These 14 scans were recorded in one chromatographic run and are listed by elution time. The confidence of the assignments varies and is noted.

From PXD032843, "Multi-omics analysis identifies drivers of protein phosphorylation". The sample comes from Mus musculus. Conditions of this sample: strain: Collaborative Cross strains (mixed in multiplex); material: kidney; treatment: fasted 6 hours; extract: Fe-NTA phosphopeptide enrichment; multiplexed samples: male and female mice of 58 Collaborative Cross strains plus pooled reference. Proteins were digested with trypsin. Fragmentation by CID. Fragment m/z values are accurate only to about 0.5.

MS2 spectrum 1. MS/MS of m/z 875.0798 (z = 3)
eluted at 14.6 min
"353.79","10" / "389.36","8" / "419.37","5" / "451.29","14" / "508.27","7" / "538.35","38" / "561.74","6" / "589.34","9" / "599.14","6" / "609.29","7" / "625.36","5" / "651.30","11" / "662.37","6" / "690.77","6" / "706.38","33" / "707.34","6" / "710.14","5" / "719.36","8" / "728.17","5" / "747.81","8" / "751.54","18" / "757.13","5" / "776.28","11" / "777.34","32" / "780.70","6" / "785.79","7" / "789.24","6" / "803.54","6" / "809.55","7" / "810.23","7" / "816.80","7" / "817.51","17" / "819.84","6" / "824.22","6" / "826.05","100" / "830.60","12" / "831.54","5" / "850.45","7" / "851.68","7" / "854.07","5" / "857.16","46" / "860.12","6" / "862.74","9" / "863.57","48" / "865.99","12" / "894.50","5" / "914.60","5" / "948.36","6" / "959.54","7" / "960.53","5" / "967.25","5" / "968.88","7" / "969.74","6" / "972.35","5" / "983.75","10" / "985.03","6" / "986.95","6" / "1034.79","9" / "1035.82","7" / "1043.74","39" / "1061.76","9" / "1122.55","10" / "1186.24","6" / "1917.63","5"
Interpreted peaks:
451.29  y1
538.35  y2
651.30  y3
894.50  y5
1122.55  y8
561.74  y8²⁺
662.37  y11²⁺
690.77  y12²⁺
719.36  y13²⁺
747.81  y14²⁺
776.28  y15²⁺
819.84  y16²⁺
863.57  y17²⁺
968.88  y19²⁺
419.37  b1
751.54  b14²⁺
986.95  b19²⁺
1043.74  b20²⁺
589.34  b3-H3PO4
Candidate: [TMTpro]-NST[Phospho]PNSSGGGGGGSGGNDQLSK[TMTpro]
Match probability: 0.60
Lower-ranked matches: [TMTpro]-NS[Phospho]TPNSSGGGGGGSGGNDQLSK[TMTpro] [0.30]; [TMTpro]-NSTPNS[Phospho]SGGGGGGSGGNDQLSK[TMTpro] [0.05]
Too few site-determining ions to place the modification firmly.
Precursor neutral mass: 2622.218 Da

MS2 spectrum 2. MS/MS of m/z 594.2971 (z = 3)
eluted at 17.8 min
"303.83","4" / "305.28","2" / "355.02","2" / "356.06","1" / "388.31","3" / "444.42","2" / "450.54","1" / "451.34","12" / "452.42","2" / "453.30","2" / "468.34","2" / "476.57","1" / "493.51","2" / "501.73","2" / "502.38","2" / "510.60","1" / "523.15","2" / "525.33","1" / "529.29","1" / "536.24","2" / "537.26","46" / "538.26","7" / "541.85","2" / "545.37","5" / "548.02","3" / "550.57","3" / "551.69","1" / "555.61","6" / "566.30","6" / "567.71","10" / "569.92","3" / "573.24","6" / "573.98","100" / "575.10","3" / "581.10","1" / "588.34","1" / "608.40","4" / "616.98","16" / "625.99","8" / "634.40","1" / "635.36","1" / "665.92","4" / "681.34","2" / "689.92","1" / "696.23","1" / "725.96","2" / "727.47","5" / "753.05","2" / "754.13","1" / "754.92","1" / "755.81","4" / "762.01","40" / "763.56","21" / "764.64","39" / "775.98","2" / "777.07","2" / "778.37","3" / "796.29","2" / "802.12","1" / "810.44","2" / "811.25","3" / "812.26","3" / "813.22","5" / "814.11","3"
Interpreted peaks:
451.34  y1
566.30  y2
681.34  y3
796.29  y4
573.98  y7²⁺
665.92  b8²⁺
537.26  b2-H3PO4
444.42  b5-H3PO4²⁺
616.98  b8-H3PO4²⁺
452.42  y1 13C
538.26  b2-H3PO4 13C
Candidate: [TMTpro]-YS[Phospho]PPRDDDK[TMTpro]
Match probability: 0.99
Lower-ranked matches: none found
Calculated mass: 1779.8690 Da
Precursor neutral mass: 1779.869 Da

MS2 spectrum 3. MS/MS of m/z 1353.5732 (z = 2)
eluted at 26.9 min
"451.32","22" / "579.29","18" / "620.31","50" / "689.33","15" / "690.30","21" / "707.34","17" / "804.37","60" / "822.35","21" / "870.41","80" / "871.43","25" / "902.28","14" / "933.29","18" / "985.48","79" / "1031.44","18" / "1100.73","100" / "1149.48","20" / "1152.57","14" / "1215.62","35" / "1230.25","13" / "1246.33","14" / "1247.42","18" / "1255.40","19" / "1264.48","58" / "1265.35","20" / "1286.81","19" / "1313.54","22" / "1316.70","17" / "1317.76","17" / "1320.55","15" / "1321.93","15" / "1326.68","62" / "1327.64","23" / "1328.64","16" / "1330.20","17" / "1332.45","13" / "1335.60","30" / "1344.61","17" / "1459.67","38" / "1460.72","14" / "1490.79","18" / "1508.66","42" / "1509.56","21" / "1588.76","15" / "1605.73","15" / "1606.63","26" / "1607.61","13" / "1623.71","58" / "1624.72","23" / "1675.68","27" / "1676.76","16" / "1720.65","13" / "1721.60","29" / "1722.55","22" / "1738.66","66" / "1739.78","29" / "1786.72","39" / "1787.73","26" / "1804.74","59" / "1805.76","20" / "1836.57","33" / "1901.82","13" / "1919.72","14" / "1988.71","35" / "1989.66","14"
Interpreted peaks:
451.32  y1
579.29  y2
707.34  y3
870.41  y4
985.48  y5
1215.62  y7
1344.61  y8
1459.67  y9
1588.76  y10
1675.68  y11
1804.74  y12
1919.72  y13
620.31  b3
902.28  b5
1031.44  b6
1247.42  b8
1606.63  b11
1721.60  b12
1836.57  b13
690.30  y3-NH3
1988.71  y14-H3PO4
689.33  b4-H3PO4
804.37  b5-H3PO4
933.29  b6-H3PO4
1149.48  b8-H3PO4
1264.48  b9-H3PO4
1508.66  b11-H3PO4
1623.71  b12-H3PO4
1738.66  b13-H3PO4
1901.82  b14-H3PO4 or y13-H2O
871.43  y4 13C
1265.35  b9-H3PO4 13C
1460.72  y9 13C
1509.56  b11-H3PO4 13C
1607.61  b11 13C
1624.72  b12-H3PO4 13C
1676.76  y11 13C
1722.55  b12 13C
1739.78  b13-H3PO4 13C
1805.76  y12 13C
1989.66  y14-H3PO4 13C
Candidate: [TMTpro]-SLDS[Phospho]DESEDEDDDYQQK[TMTpro]
Match probability: 0.90
Lower-ranked matches: [TMTpro]-S[Phospho]LDSDESEDEDDDYQQK[TMTpro] [0.10]
Too few site-determining ions to place the modification firmly.
Calculated mass: 2705.1362 Da
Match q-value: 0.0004
Precursor neutral mass: 2705.132 Da

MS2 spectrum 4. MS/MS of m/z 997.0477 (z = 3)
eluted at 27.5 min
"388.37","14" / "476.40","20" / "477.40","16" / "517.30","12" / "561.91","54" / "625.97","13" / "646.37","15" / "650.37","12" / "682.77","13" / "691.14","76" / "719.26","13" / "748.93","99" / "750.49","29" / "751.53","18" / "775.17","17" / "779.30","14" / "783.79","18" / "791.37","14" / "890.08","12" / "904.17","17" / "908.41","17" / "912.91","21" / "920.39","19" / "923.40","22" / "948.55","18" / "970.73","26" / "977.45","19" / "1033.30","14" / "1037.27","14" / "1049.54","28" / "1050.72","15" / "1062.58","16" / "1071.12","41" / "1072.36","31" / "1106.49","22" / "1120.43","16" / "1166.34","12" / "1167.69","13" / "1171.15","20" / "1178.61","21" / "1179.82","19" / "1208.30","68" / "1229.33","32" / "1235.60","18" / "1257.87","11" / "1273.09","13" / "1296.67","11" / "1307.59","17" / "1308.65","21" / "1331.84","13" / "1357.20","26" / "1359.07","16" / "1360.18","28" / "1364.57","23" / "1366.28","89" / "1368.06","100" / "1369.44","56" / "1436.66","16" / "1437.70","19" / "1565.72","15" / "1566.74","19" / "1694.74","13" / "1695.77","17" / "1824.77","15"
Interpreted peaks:
650.37  y5
779.30  y6
908.41  y7
1037.27  y8
1166.34  y9
791.37  b4
920.39  b5
1049.54  b6
1178.61  b7
1307.59  b8
1436.66  b9
1565.72  b10
783.79  b10²⁺
1694.74  b11
1050.72  b6 13C
1695.77  b11 13C
Candidate: [TMTpro]-VEEEEEEEEEEEEEEEEEEDE
Match probability: 0.90
Lower-ranked matches: none found
Calculated mass: 2988.1223 Da
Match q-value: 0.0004
Precursor neutral mass: 2988.121 Da

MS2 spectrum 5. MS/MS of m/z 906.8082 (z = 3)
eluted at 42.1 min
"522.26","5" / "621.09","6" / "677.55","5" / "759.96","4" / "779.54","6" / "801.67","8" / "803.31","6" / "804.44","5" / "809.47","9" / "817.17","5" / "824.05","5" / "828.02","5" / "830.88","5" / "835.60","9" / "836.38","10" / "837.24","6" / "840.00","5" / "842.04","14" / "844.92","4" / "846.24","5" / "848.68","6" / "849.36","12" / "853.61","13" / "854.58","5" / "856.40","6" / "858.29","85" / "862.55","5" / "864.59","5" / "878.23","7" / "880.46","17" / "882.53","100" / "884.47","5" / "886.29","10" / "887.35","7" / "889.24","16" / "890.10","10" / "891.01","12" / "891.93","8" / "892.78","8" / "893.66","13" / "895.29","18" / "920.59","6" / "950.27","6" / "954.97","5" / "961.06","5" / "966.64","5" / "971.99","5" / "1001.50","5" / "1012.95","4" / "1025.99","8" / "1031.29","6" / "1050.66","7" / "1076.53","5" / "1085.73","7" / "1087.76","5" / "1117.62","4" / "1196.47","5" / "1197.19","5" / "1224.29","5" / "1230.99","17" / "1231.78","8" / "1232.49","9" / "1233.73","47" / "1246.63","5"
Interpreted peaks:
522.26  y2
1117.62  y7
801.67  b13²⁺
920.59  b15²⁺
759.96  y12-H3PO4²⁺
836.38  b14-H3PO4²⁺
Candidate: [TMTpro]-SQGAIQGRPPYAAS[Phospho]AEEVAK[TMTpro]
Match probability: 0.85
Lower-ranked matches: none found
Calculated mass: 2717.4035 Da
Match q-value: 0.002
Precursor neutral mass: 2717.403 Da

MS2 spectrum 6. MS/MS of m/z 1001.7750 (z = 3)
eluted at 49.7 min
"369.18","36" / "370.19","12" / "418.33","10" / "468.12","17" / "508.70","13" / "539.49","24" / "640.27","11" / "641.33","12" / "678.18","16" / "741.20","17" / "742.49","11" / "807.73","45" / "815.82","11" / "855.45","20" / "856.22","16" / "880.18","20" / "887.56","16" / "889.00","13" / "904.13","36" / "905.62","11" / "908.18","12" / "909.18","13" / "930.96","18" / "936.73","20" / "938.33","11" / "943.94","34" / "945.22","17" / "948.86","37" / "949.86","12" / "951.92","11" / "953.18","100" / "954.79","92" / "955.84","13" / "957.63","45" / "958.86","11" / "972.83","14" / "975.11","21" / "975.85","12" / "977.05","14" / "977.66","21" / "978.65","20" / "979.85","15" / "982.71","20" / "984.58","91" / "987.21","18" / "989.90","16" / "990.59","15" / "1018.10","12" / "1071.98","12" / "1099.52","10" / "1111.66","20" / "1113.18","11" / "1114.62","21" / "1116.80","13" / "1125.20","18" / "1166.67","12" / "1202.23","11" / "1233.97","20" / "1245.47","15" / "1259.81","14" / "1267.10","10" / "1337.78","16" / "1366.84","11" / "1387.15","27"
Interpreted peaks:
369.18  y3
468.12  y4
539.49  y5
640.27  y6
855.45  y8
984.58  y9
815.82  y14²⁺
880.18  y15²⁺
936.73  y16²⁺
418.33  b1
1245.47  b8
977.66  b6-H3PO4
1259.81  b19-H2O²⁺
1337.78  b21-H3PO4²⁺
807.73  b4 or b11-H2O²⁺
1114.62  b7-H2O or y20-H3PO4²⁺
370.19  y3 13C
Candidate: [TMTpro]-IMEETS[Phospho]GIEEEEEEENTTAVHGR
Match probability: 0.85
Lower-ranked matches: [TMTpro]-IMEET[Phospho]SGIEEEEEEENTTAVHGR [0.15]
Too few site-determining ions to place the modification firmly.
Calculated mass: 3002.3025 Da
Precursor neutral mass: 3002.303 Da

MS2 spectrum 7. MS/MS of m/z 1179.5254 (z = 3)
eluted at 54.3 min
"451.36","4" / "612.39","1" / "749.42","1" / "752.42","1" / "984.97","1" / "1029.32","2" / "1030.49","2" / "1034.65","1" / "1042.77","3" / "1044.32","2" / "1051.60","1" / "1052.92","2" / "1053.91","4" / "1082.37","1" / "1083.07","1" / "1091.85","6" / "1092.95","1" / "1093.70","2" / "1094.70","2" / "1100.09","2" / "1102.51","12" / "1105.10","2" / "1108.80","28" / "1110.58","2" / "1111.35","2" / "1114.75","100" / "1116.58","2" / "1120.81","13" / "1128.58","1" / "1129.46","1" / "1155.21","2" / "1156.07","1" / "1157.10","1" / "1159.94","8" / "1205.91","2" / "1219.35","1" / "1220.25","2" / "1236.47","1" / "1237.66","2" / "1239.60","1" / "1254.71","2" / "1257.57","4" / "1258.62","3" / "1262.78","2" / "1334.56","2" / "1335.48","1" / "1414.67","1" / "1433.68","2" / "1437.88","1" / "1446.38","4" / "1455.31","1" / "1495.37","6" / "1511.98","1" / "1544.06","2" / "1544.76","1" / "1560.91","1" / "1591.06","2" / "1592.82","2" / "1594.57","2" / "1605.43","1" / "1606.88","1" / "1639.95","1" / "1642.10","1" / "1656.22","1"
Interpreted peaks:
451.36  y1
1257.57  y7
1102.51  y15²⁺
1159.94  y16²⁺
1254.71  b19²⁺
1052.92  y15-H3PO4²⁺
1091.85  b17-H3PO4²⁺
1205.91  b19-H3PO4²⁺
1258.62  y7 13C
Candidate: [TMTpro]-IGHHS[Phospho]TSDDSSAYRS[Phospho]VDEVNYWDK[TMTpro]
Match probability: 0.15
Lower-ranked matches: [TMTpro]-IGHHS[Phospho]TSDDSS[Phospho]AYRSVDEVNYWDK[TMTpro] [0.15]; [TMTpro]-IGHHS[Phospho]TSDDS[Phospho]SAYRSVDEVNYWDK[TMTpro] [0.15]; [TMTpro]-IGHHSTS[Phospho]DDSSAYRS[Phospho]VDEVNYWDK[TMTpro] [0.10]
Too few site-determining ions to place the modification firmly.
Precursor neutral mass: 3535.554 Da

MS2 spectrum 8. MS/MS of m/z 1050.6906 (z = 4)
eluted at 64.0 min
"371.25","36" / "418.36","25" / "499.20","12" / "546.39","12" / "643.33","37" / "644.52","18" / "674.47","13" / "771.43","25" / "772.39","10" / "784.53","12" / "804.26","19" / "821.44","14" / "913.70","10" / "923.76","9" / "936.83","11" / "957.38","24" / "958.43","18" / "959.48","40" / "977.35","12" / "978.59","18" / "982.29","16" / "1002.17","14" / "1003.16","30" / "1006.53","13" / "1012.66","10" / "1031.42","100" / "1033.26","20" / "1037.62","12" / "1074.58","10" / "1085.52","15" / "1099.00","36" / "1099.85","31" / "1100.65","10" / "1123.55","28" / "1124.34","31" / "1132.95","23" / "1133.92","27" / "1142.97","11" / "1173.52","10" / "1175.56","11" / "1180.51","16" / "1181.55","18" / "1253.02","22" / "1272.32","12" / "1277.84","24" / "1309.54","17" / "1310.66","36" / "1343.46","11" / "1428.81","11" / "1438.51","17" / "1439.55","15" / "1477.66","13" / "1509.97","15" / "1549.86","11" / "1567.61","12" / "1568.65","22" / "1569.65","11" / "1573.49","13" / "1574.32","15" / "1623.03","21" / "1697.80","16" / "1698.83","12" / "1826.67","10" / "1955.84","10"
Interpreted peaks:
371.25  y3
499.20  y4
643.33  y6
771.43  y7
957.38  y8
1085.52  y10
1123.55  y21²⁺
418.36  b1
546.39  b2
674.47  b3
821.44  b4
1180.51  b7
1309.54  b8
1567.61  b10
784.53  b10²⁺
1099.00  b16²⁺
1142.97  b17²⁺
1074.58  y21-H3PO4²⁺
1573.49  b26-H3PO4²⁺
644.52  y6 13C
772.39  y7 13C
958.43  y8 13C
Candidate: [TMTpro]-IQQFDDEEEEEEEGQGSAES[Phospho]DGEYGAWQGSQPVR
Match probability: 0.50
Lower-ranked matches: [TMTpro]-IQQFDDEEEEEEEGQGSAESDGEY[Phospho]GAWQGSQPVR [0.25]; [TMTpro]-IQQFDDEEEEEEEGQGS[Phospho]AESDGEYGAWQGSQPVR [0.20]
Too few site-determining ions to place the modification firmly.
Precursor neutral mass: 4198.733 Da

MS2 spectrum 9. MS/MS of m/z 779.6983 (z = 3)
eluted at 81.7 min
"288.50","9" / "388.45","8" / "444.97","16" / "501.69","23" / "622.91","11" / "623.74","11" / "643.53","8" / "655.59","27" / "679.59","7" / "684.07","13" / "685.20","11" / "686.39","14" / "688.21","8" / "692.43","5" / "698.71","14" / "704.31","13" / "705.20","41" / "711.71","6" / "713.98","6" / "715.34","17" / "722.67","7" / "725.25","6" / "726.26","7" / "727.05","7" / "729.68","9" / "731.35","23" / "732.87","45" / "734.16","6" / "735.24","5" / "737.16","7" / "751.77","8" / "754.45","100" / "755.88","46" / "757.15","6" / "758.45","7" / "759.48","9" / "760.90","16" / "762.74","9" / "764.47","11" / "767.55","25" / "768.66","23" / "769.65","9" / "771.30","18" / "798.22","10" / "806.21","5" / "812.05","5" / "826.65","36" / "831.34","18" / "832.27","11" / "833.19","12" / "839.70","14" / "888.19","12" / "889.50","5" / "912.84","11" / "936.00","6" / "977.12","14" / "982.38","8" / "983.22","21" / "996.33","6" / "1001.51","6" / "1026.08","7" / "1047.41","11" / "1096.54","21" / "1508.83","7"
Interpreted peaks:
831.34  y7
444.97  b6²⁺
1001.51  b7
622.91  b9²⁺
726.26  y6-H2O
686.39  b4-H2O
758.45  b5-NH3
704.31  b4 or b10²⁺
Candidate: [TMTpro]-AEAQALLQDYVSTQS[Phospho]AEE
Match probability: 0.80
Lower-ranked matches: [TMTpro]-AEAQALLQDYVST[Phospho]QSAEE [0.05]
Too few site-determining ions to place the modification firmly.
Precursor neutral mass: 2336.073 Da

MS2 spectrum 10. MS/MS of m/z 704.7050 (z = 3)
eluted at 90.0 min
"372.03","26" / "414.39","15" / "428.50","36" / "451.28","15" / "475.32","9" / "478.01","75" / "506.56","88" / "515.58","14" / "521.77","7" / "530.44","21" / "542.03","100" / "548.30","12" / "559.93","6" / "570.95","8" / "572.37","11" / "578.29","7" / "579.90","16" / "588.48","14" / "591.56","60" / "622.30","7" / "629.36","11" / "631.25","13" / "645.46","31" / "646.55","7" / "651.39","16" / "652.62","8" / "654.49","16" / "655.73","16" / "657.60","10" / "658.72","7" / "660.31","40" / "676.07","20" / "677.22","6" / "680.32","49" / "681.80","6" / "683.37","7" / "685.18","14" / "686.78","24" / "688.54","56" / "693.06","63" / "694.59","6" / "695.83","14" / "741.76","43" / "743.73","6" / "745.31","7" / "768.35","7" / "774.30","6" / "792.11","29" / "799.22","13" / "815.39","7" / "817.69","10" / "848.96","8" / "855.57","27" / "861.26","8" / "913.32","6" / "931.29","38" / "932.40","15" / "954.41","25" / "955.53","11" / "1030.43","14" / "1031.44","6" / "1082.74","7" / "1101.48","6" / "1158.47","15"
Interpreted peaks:
631.25  y5
688.54  y6
931.29  y8
1030.43  y9
515.58  y9²⁺
1101.48  y10
1158.47  y11
579.90  y11²⁺
629.36  y12²⁺
475.32  b2
588.48  b3
645.46  b4
855.57  b6
428.50  b6²⁺
478.01  b7²⁺
1082.74  b9
542.03  b9²⁺
591.56  b10²⁺
741.76  b13²⁺
792.11  b14²⁺
799.22  y7-NH3
913.32  y8-H2O
646.55  b4 13C
932.40  y8 13C
1031.44  y9 13C
Candidate: [TMTpro]-AVLGPLVGAVDQGTSS[Phospho]TR
Match probability: 0.40
Lower-ranked matches: [TMTpro]-AVLGPLVGAVDQGTS[Phospho]STR [0.25]; [TMTpro]-AVLGPLVGAVDQGTSST[Phospho]R [0.25]
Too few site-determining ions to place the modification firmly.
Precursor neutral mass: 2111.093 Da

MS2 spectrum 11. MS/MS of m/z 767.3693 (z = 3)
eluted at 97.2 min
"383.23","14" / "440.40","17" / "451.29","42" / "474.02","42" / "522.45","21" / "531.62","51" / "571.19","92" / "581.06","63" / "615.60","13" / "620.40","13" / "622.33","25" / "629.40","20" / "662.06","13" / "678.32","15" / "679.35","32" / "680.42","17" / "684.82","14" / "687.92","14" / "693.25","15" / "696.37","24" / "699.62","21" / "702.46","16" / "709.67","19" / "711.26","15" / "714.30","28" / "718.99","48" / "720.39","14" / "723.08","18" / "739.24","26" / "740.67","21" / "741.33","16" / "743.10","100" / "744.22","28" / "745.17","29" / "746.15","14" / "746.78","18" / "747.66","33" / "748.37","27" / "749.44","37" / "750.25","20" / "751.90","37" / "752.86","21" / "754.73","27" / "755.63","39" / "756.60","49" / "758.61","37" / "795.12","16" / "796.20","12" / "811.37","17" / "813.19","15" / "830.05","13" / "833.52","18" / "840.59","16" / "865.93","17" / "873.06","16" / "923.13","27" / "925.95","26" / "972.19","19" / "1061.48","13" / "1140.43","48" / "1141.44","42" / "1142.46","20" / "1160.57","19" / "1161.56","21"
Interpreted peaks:
972.19  y8
522.45  y9²⁺
1140.43  y10
811.37  y15²⁺
622.33  b3
679.35  b4
833.52  b6
1061.48  b8
1160.57  b9
581.06  b9²⁺
571.19  y10²⁺ or y11-H3PO4²⁺
620.40  y11²⁺ or b10-H2O²⁺
629.40  b10²⁺ or y5
680.42  b4 13C
1141.44  y10 13C
Candidate: [TMTpro]-GFIGPGIDVPAPDMS[Phospho]TGER
Match probability: 0.70
Lower-ranked matches: [TMTpro]-GFIGPGIDVPAPDMST[Phospho]GER [0.30]
Too few site-determining ions to place the modification firmly.
Precursor neutral mass: 2299.086 Da

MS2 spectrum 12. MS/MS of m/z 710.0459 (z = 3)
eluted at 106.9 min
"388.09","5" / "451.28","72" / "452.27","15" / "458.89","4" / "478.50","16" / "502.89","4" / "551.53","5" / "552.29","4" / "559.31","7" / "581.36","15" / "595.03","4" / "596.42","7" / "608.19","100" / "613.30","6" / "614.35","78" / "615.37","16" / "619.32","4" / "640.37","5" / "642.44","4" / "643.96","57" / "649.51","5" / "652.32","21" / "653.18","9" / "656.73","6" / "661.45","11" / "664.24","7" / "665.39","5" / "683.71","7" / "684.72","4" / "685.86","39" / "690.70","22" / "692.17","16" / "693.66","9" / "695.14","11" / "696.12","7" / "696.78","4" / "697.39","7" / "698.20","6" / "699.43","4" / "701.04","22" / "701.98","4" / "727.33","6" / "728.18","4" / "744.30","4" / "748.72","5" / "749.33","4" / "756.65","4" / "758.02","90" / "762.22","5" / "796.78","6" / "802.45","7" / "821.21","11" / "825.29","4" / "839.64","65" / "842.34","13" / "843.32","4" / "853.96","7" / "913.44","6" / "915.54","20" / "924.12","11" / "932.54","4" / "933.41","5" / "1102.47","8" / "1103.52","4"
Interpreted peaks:
451.28  y1
614.35  y2
727.33  y3
913.44  y5
581.36  b2
1102.47  b6
608.19  b7²⁺
643.96  b8²⁺
758.02  b10²⁺
839.64  b11²⁺
744.30  b3-H2O
502.89  b6-H3PO4²⁺
559.31  b7-H3PO4²⁺
652.32  b9-H3PO4²⁺
842.34  y4 or b4-NH3
452.27  y1 13C
615.37  y2 13C
728.18  y3 13C
1103.52  b6 13C
Candidate: [TMTpro]-YIT[Phospho]PDQLADLYK[TMTpro]
Match probability: 0.99
Lower-ranked matches: none found
Calculated mass: 2127.1150 Da
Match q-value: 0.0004
Precursor neutral mass: 2127.116 Da

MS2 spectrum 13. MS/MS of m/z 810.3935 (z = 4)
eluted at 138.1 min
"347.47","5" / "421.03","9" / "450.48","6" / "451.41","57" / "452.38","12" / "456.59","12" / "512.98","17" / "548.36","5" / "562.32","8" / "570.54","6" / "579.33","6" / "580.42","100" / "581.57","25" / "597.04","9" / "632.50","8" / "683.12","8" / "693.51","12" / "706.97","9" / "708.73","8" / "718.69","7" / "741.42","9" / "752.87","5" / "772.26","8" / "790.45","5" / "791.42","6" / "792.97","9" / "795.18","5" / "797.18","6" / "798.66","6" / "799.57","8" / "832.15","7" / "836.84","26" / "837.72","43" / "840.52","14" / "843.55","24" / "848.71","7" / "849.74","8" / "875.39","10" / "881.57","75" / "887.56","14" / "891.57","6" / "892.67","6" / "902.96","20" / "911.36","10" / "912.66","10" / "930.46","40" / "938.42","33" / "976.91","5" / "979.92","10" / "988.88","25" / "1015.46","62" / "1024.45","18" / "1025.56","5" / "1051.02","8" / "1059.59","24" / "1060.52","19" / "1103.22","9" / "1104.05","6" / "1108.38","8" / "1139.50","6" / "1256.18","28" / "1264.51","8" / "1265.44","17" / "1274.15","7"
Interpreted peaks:
451.41  y1
580.42  y2
693.51  y3
347.47  y3²⁺
597.04  y8²⁺
632.50  y9²⁺
683.12  y10²⁺
718.69  y11²⁺
848.71  y13²⁺
912.66  y14²⁺
976.91  y15²⁺
1108.38  y17²⁺
741.42  b3
840.52  b4
836.84  b11²⁺
938.42  b13²⁺
988.88  b14²⁺
1059.59  b16²⁺
1103.22  b17²⁺
562.32  y2-H2O
843.55  y4-NH3
930.46  y5-NH3
799.57  y13-H3PO4²⁺
1024.45  b15²⁺ or b6
452.38  y1 13C
581.57  y2 13C
Candidate: [TMTpro]-LC[Carbamidomethyl]YVALDFEQEMATAASSSS[Phospho]LEK[TMTpro]
Match probability: 0.35
Lower-ranked matches: [TMTpro]-LC[Carbamidomethyl]YVALDFEQEMATAASSS[Phospho]SLEK[TMTpro] [0.30]; [TMTpro]-LC[Carbamidomethyl]YVALDFEQEMATAASS[Phospho]SSLEK[TMTpro] [0.20]; [TMTpro]-LC[Carbamidomethyl]YVALDFEQEMATAAS[Phospho]SSSLEK[TMTpro] [0.10]
Too few site-determining ions to place the modification firmly.
Precursor neutral mass: 3237.545 Da

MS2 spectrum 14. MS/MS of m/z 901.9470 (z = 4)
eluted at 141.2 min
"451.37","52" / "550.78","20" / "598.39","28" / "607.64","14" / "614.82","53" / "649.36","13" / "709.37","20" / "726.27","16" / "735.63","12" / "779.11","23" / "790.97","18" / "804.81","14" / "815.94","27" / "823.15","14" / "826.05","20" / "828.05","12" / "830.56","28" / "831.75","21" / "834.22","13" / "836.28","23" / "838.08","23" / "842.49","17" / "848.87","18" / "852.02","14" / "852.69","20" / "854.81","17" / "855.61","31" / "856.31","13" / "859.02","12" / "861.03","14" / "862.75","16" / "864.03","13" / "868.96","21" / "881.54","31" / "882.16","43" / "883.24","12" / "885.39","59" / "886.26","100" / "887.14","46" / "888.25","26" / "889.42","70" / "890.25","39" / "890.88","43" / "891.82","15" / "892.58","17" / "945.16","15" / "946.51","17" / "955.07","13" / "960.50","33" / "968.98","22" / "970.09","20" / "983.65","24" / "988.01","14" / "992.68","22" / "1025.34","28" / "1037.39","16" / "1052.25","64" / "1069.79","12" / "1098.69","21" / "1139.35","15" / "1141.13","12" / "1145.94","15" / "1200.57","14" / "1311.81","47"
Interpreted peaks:
451.37  y1
598.39  y2
855.61  y4
983.65  y5
779.11  y10²⁺
988.01  y13²⁺
815.94  b11²⁺
960.50  b13²⁺
1025.34  b14²⁺
1311.81  b19²⁺
1145.94  y16²⁺ or b16²⁺
Candidate: [TMTpro]-RVSM[Oxidation]ILQS[Phospho]PAFC[Carbamidomethyl]EELESMIQEQFK[TMTpro]
Match probability: 0.80
Lower-ranked matches: [TMTpro]-RVS[Phospho]M[Oxidation]ILQSPAFC[Carbamidomethyl]EELESMIQEQFK[TMTpro] [0.05]
Too few site-determining ions to place the modification firmly.
Precursor neutral mass: 3603.759 Da